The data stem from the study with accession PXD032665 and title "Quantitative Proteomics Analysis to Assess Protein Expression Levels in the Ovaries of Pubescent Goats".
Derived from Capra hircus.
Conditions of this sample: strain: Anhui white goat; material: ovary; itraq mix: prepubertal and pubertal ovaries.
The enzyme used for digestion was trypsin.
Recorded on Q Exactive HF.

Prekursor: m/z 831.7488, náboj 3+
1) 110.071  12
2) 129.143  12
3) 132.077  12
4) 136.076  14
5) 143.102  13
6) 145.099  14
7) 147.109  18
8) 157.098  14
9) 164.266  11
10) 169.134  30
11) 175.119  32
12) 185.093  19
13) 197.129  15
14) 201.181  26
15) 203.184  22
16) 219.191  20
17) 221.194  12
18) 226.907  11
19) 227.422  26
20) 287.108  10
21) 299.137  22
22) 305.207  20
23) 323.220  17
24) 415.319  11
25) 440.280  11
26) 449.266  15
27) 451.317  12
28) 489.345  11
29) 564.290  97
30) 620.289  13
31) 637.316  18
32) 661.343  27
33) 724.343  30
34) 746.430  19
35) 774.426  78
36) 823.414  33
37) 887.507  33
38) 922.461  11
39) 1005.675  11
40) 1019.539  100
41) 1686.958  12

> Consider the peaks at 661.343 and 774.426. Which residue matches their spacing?
Observed 113.083, residue mass 113.084, matched to leucine or isoleucine (L/I).

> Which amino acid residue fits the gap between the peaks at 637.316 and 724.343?
The separation is 87.027, consistent with serine (S) at residue mass 87.032.

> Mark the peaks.
157.098  int. PS-CO
169.134  int. PV-CO
175.119  y1
185.093  int. PS
197.129  int. PV
299.137  int. PSN
449.266  b2
564.290  b3
620.289  y5-NH3
637.316  y5
661.343  b4
724.343  y6
746.430  a5
774.426  b5
823.414  y7
887.507  b6
1019.539  y9

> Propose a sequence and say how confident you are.
[+304.2054]-GSDPLLPSNC[+57.0215]EPVVSPSMFR
Match probability: 99%